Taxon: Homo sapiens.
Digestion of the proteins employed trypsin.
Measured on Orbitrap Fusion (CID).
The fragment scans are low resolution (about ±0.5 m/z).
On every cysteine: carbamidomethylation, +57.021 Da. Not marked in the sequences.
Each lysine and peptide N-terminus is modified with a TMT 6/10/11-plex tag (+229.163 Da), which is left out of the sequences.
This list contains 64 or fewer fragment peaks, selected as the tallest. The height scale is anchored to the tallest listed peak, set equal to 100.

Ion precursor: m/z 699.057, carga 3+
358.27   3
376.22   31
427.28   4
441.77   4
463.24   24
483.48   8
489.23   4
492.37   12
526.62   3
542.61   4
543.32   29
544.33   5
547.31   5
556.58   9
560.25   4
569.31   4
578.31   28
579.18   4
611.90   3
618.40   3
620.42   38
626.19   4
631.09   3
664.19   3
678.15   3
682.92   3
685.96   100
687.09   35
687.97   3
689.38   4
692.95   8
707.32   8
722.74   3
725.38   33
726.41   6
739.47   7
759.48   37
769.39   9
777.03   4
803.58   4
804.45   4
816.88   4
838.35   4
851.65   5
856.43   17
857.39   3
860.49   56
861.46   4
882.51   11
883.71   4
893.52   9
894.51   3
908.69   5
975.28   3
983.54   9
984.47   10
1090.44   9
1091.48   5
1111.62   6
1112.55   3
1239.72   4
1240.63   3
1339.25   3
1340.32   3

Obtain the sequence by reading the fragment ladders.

For the precursor at m/z 699.057 in charge state 3+, the neutral mass is 2094.149 Da.

Take water plus a proton (19.018) as the start and read the y series from the C-terminus:
y1 376.22: +357.20 = K(+229.16)
y2 463.24: +87.02 = S
y3 578.31: +115.07 = D
y4 725.38: +147.07 = F
y5 856.43: +131.05 = M
y6 984.47: +128.04 = Q
Between the last y ion and the whole peptide (MH+): 1110.69 = a gap, not read here

The b series goes from the N-terminus, and its starting value is a proton (1.007):
b ion 543.32: +542.31 = a gap, not read here
b ion 769.39: +226.07 = possibly E + P, or L/I + L/I (order not shown)
b ion 882.51: +113.12 = L/I
b ion 983.54: +101.03 = T
b ion 1111.62: +128.08 = Q
b ion 1239.72: +128.10 = Q

What the steps support is [542.31][226.07]LTQQMFDSK; they leave the rest open. I and L are not distinguished.

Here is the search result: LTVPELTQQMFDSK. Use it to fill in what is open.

Gap 542.31 -> (tmt)-LTV (542.363)
Gap 226.07 -> PE (226.095)
Its calculated mass is 2094.144 Da, and the precursor gives 2094.149.

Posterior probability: 99%
Interpreted peaks:
358.27  y(1)-H2O
376.22  y(1)
463.24  y(2)
492.37  b(7)^2
543.32  b(3)
544.33  b(3) iso1
547.31  b(8)-H2O^2
556.58  b(8)^2 or y(7)^2
560.25  y(3)-H2O
578.31  y(3)
579.18  y(3) iso1
620.42  b(9)^2
685.96  b(10)^2
707.32  y(4)-H2O
725.38  y(4)
726.41  y(4) iso1
759.48  b(11)^2
769.39  b(5)
777.03  y(11)^2
816.88  b(12)^2
838.35  y(5)-H2O
856.43  y(5)
857.39  y(5) iso1
860.49  b(13)^2
882.51  b(6)
883.71  b(6) iso1
983.54  b(7)
984.47  y(6)
1111.62  b(8)
1239.72  b(9)
1240.63  b(9) iso1